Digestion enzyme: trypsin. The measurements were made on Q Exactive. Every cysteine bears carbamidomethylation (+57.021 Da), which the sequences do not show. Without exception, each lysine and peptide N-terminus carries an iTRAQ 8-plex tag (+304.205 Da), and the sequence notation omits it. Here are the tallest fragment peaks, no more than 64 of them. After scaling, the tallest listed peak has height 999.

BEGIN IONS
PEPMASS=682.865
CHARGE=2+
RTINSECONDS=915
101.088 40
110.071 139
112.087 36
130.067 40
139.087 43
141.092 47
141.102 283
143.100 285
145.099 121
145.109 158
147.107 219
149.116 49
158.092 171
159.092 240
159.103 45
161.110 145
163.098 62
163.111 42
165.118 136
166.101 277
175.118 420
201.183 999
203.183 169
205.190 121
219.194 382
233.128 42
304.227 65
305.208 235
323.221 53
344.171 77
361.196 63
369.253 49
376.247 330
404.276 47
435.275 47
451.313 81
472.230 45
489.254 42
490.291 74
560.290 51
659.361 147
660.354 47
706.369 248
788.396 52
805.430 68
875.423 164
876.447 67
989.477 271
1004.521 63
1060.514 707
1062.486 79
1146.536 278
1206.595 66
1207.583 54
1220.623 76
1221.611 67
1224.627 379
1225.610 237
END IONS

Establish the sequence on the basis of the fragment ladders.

Precursor m/z 682.865 at 2+ works out to 1363.715 Da neutral mass.

Start at 19.018 (water plus a proton) and follow the y series from the C-terminus:
y1 175.118: +156.100 = R
y2 361.196: +186.078 = W
y3 489.254: +128.058 = Q
y4 560.290: +71.036 = A
y5 659.361: +99.071 = V
y6 788.396: +129.035 = E
y7 875.423: +87.027 = S
y8 989.477: +114.054 = N
Last y ion to whole peptide (MH+): 375.25 = A with the terminal +304.21

b series | from N-terminus | start H+ (1.007):
b1 376.247: +375.240 = A with the terminal +304.21
b2 490.291: +114.044 = N
b4 706.369: +216.078 = tentatively D + T, or E + S, order unknown
b5 805.430: +99.061 = V
b7 1004.521: +199.091 = tentatively A + Q, order unknown
What is left from the last b ion to MH+ less water: 342.19 = tentatively R + W, order unknown

Matched to ANSEVAQWR, 1363.715 Da calc.

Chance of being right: 99%
Fragment matches: {"immonium R-NH3": 112.09, "y1-NH3": 158.09, "immonium W": 159.09, "y1": 175.12, "y2-NH3": 344.17, "y2": 361.20, "b1": 376.25, "y3-NH3": 472.23, "y3": 489.25, "b2": 490.29, "y4": 560.29, "y5": 659.36, "b4": 706.37, "y6": 788.40, "b5": 805.43, "y7": 875.42, "y8": 989.48, "b7": 1004.52}